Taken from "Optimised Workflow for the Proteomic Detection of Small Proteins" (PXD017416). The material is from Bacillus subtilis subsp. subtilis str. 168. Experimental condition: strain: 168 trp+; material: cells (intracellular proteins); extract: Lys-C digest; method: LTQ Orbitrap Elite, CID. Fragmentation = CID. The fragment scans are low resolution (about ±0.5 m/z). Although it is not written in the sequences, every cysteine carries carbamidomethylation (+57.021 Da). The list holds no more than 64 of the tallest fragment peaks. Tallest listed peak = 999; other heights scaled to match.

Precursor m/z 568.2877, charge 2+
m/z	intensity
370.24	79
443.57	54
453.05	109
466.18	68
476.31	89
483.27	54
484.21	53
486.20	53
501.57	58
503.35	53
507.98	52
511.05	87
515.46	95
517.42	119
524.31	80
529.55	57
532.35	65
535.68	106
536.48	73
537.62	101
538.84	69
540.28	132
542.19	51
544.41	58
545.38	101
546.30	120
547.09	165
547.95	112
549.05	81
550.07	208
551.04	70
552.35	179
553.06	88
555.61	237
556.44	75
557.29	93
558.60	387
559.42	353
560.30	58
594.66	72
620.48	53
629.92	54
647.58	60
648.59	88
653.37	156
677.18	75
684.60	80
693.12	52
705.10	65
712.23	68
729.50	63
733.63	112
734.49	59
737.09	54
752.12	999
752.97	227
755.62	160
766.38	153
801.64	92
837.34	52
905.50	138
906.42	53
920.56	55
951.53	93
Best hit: ALNALEETM[Oxidation]K
Reliability: strong
Could also be: none
Modified residues: oxidation on M9
Elemental formula: C47H82N12O18S
Mass error: +1.6 ppm
Backbone bonds with an ion: 5 of 9
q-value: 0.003
Source protein: Phosphocarrier protein HPr (ptsH, P08877)
Location: 73-82
Precursor neutral mass: 1134.561 Da
Cleavage: one end was not made by the enzyme
Assigned peaks:
370.24	79	b4
443.57	54	unassigned
453.05	109	unassigned
466.18	68	unassigned
476.31	89	y8(2+)
483.27	54	b5
484.21	53	unassigned
486.20	53	unassigned
501.57	58	unassigned
503.35	53	unassigned
507.98	52	unassigned
511.05	87	unassigned
515.46	95	unassigned
517.42	119	unassigned
524.31	80	y4
529.55	57	unassigned
532.35	65	unassigned
535.68	106	unassigned
536.48	73	unassigned
537.62	101	unassigned
538.84	69	unassigned
540.28	132	unassigned
542.19	51	unassigned
544.41	58	unassigned
545.38	101	unassigned
546.30	120	unassigned
547.09	165	unassigned
547.95	112	unassigned
549.05	81	unassigned
550.07	208	unassigned
551.04	70	unassigned
552.35	179	unassigned
553.06	88	unassigned
555.61	237	unassigned
556.44	75	unassigned
557.29	93	unassigned
558.60	387	unassigned
559.42	353	unassigned
560.30	58	unassigned
594.66	72	unassigned
620.48	53	unassigned
629.92	54	unassigned
647.58	60	unassigned
648.59	88	unassigned
653.37	156	y5
677.18	75	unassigned
684.60	80	unassigned
693.12	52	unassigned
705.10	65	unassigned
712.23	68	unassigned
729.50	63	unassigned
733.63	112	unassigned
734.49	59	unassigned
737.09	54	unassigned
752.12	999	unassigned
752.97	227	unassigned
755.62	160	unassigned
766.38	153	y6
801.64	92	unassigned
837.34	52	y7
905.50	138	unassigned
906.42	53	unassigned
920.56	55	unassigned
951.53	93	y8